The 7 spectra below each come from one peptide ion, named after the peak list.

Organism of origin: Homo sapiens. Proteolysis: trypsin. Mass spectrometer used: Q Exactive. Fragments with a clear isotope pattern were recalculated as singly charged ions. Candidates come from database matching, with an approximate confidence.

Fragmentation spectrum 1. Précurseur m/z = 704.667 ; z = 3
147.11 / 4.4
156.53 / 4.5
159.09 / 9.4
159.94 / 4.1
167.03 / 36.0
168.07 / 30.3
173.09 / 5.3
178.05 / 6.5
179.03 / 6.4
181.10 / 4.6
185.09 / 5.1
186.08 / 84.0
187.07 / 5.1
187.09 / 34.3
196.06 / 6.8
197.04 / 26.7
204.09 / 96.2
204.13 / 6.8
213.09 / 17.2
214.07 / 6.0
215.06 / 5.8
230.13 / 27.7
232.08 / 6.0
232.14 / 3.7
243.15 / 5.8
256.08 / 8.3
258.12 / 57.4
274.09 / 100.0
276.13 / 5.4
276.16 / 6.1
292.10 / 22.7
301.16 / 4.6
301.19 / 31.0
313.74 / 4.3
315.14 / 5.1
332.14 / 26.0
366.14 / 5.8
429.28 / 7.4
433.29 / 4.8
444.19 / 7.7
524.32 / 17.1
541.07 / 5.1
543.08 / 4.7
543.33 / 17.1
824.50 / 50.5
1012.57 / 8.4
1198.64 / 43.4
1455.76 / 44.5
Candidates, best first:
1) AWGESTPLANKPGK with O-linked sugar of composition HexNAc1Hex1NeuAc1 (+656.228 Da) (unlocalised) (probable, 90%)
Fragment ions: 147.11 [y1], 159.09 [immonium W], 168.07 [ox HexNAc-2H2O], 186.08 [ox HexNAc-H2O], 187.07 [GE internal], 204.09 [ox HexNAc], 204.13 [y2], 230.13 [a2], 243.15 [NK internal], 258.12 [b2], 274.09 [ox NeuAc-H2O], 292.10 [ox NeuAc], 301.19 [y3], 315.14 [b3], 366.14 [ox HexHexNAc], 429.28 [y4], 444.19 [b4], 524.32 [PLANK internal], 543.33 [y5], 824.50 [y8], 1012.57 [y10], 1198.64 [y12], 1455.76 [Y0]

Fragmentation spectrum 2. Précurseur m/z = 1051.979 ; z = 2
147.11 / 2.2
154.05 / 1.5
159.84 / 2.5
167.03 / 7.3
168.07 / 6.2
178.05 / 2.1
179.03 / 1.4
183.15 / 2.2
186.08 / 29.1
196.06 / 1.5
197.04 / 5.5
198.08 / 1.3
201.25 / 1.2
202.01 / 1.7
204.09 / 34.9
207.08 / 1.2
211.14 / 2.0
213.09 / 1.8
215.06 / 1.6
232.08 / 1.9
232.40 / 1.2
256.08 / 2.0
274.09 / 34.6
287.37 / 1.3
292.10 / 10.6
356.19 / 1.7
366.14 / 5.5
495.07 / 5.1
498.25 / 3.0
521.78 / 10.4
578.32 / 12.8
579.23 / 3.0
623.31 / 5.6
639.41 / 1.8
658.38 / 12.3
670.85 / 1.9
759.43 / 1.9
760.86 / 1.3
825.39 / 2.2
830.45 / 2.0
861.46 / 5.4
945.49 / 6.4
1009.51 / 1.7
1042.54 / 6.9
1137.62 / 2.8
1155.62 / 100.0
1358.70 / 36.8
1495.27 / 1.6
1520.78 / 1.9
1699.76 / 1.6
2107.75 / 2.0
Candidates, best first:
1) LPDATPTELAK + O-linked sugar of composition HexNAc1Hex1NeuAc2 (+947.323 Da) (site open) (probable, 90%)
Fragment ions: 147.11 [y1], 168.07 [ox HexNAc-2H2O], 183.15 [a2], 186.08 [ox HexNAc-H2O], 204.09 [ox HexNAc], 211.14 [b2], 213.09 [PD internal], 274.09 [ox NeuAc-H2O], 292.10 [ox NeuAc], 366.14 [ox HexHexNAc], 498.25 [b5], 521.78 [y10 2+], 578.32 [Y0 2+], 658.38 [y6], 759.43 [y7], 825.39 [b8], 830.45 [y8], 945.49 [y9], 1009.51 [b10], 1042.54 [y10], 1155.62 [Y0], 1358.70 [Y1]

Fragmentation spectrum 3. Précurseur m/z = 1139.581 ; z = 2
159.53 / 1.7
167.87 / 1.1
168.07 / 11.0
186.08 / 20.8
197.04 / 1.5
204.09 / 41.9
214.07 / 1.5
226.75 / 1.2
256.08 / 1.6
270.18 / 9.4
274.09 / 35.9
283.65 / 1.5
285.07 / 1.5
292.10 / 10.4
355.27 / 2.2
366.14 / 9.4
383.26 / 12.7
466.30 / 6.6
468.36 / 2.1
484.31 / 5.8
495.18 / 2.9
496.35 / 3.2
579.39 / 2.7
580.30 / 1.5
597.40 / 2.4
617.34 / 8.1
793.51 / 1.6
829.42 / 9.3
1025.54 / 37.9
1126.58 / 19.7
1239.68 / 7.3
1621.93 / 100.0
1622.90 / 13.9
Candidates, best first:
1) LGVLITPVPDAQAATR + O-linked sugar of composition HexNAc1Hex1NeuAc1 (+656.228 Da) (site open) (probable, 90%)
Fragment ions: 168.07 [ox HexNAc-2H2O], 186.08 [ox HexNAc-H2O], 204.09 [ox HexNAc], 270.18 [b3], 274.09 [ox NeuAc-H2O], 292.10 [ox NeuAc], 355.27 [a4], 366.14 [ox HexHexNAc], 383.26 [b4], 468.36 [a5], 496.35 [b5], 579.39 [b6-H2O], 597.40 [b6], 617.34 [y6], 829.42 [y8], 1025.54 [y10], 1126.58 [y11], 1239.68 [y12], 1621.93 [Y0]

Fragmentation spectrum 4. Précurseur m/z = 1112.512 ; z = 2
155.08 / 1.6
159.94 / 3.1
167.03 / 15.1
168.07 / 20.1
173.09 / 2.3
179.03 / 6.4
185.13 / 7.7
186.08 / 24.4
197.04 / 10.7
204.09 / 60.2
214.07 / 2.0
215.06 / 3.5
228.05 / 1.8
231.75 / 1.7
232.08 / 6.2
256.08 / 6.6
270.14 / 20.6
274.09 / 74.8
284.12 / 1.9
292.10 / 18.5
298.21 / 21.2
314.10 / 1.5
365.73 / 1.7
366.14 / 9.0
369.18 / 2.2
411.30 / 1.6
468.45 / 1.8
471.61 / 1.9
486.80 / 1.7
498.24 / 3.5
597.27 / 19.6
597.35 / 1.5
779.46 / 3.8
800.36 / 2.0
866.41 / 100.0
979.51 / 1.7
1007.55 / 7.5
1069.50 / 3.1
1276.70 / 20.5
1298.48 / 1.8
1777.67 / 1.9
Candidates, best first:
1) ALLIPPSSPMPGP + O-linked sugar of composition HexNAc1Hex1NeuAc2 (+947.323 Da) (site open) (probable, 90%)
Fragment ions: 155.08 [y2-H2O], 168.07 [ox HexNAc-2H2O], 173.09 [y2], 185.13 [b2], 186.08 [ox HexNAc-H2O], 204.09 [ox HexNAc], 270.14 [y3], 274.09 [ox NeuAc-H2O], 292.10 [ox NeuAc], 298.21 [b3], 366.14 [ox HexHexNAc], 369.18 [PPSS internal], 411.30 [b4], 498.24 [y5], 597.27 [PPSSPM internal], 779.46 [b8], 866.41 [y9], 1007.55 [b10], 1276.70 [Y0]

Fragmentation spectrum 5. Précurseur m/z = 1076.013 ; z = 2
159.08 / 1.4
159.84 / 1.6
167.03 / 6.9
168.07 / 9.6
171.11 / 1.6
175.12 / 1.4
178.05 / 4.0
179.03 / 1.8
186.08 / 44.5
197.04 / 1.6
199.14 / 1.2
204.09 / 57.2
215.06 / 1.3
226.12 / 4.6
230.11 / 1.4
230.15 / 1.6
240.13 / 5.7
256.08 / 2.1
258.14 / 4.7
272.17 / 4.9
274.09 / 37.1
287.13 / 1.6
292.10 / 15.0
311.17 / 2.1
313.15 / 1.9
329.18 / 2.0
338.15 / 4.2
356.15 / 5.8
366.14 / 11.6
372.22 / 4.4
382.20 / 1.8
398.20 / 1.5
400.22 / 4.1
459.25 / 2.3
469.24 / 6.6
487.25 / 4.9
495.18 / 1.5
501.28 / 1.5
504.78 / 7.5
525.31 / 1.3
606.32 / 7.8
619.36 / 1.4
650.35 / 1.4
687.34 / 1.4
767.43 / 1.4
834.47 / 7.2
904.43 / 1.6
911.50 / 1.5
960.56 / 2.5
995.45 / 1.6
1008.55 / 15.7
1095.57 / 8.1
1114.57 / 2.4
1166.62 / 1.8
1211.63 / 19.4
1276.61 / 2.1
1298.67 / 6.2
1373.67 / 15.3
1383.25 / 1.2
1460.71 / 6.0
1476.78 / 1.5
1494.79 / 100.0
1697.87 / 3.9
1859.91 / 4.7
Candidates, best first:
1) GLSAASPPLAETGAPR and O-linked sugar of composition HexNAc1Hex1NeuAc1 (+656.228 Da), position not fixed by the fragments (probable, 90%)
Fragment ions: 159.08 [SA internal], 168.07 [ox HexNAc-2H2O], 171.11 [b2], 175.12 [y1], 186.08 [ox HexNAc-H2O], 204.09 [ox HexNAc], 226.12 [GAP internal], 230.11 [SAA internal], 230.15 [a3], 240.13 [b3-H2O], 258.14 [b3], 272.17 [y2], 274.09 [ox NeuAc-H2O], 292.10 [ox NeuAc], 311.17 [b4-H2O], 329.18 [b4], 366.14 [ox HexHexNAc], 372.22 [a5], 382.20 [b5-H2O], 400.22 [b5], 469.24 [b6-H2O], 487.25 [b6], 501.28 [y5], 504.78 [y10 2+], 911.50 [y9], 1008.55 [y10], 1095.57 [b12], 1166.62 [y12], 1494.79 [Y0], 1697.87 [Y1]

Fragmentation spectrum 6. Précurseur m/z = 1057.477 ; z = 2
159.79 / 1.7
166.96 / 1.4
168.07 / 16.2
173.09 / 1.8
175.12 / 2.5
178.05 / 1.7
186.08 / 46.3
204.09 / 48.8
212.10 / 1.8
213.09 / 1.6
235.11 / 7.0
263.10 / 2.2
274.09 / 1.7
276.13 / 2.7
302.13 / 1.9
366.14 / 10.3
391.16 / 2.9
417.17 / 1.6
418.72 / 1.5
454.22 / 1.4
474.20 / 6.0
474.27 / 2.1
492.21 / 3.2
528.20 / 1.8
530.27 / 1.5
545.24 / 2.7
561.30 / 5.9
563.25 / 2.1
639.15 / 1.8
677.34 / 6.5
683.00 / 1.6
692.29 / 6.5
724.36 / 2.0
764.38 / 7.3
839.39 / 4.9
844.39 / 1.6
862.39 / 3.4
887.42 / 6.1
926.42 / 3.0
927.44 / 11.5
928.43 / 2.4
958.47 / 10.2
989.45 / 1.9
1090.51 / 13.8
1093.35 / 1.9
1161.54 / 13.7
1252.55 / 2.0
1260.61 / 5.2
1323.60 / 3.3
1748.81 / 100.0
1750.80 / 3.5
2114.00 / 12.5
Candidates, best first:
1) DFQTAEVAYYSPTTR with O-linked sugar of composition HexNAc1Hex1 (+365.132 Da) (unlocalised) (probable, 90%)
Fragment ions: 168.07 [ox HexNAc-2H2O], 173.09 [TA internal], 175.12 [y1], 186.08 [ox HexNAc-H2O], 204.09 [ox HexNAc], 235.11 [a2], 263.10 [b2], 276.13 [FQ internal], 302.13 [TAE internal], 366.14 [ox HexHexNAc], 391.16 [b3], 474.20 [b4-H2O], 474.27 [y4], 492.21 [b4], 545.24 [b5-H2O], 561.30 [y5], 563.25 [b5], 692.29 [b6], 724.36 [y6], 844.39 [b8-H2O], 862.39 [b8], 887.42 [y7], 958.47 [y8], 1748.81 [Y0]

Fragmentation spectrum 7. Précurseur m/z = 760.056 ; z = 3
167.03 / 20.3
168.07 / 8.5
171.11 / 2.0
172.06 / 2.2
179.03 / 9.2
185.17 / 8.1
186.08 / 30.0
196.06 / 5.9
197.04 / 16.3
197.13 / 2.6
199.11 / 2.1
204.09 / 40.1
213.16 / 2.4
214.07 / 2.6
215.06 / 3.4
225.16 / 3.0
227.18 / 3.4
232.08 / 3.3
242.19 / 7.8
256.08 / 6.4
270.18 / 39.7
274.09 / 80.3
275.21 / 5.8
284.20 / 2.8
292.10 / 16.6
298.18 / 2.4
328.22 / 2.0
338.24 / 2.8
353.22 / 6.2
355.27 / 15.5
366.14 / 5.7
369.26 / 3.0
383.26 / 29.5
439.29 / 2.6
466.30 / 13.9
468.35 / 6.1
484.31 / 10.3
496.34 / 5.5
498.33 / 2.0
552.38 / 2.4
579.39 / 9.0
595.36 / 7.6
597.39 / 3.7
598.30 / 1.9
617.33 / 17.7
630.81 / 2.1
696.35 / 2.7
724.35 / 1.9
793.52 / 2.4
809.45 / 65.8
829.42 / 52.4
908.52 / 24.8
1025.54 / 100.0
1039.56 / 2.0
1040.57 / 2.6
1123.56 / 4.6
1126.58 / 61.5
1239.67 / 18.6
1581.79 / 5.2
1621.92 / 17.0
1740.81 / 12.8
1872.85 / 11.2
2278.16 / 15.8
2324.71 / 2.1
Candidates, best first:
1) LGVLITPVPDAQAATR with O-linked sugar of composition HexNAc1Hex1NeuAc1 (+656.228 Da); the site is not settled (probable, 90%)
Fragment ions: 168.07 [ox HexNAc-2H2O], 171.11 [b2], 185.17 [VL-CO internal], 186.08 [ox HexNAc-H2O], 197.13 [PV internal], 199.11 [TP internal], 204.09 [ox HexNAc], 213.16 [VL internal], 227.18 [LI internal], 242.19 [a3], 270.18 [b3], 274.09 [ox NeuAc-H2O], 292.10 [ox NeuAc], 328.22 [LIT internal], 355.27 [a4], 366.14 [ox HexHexNAc], 383.26 [b4], 468.35 [a5], 496.34 [b5], 579.39 [b6-H2O], 597.39 [b6], 617.33 [y6], 793.52 [b8], 829.42 [y8], 1025.54 [y10], 1126.58 [y11], 1239.67 [y12], 1621.92 [Y0], 2278.16 [prec]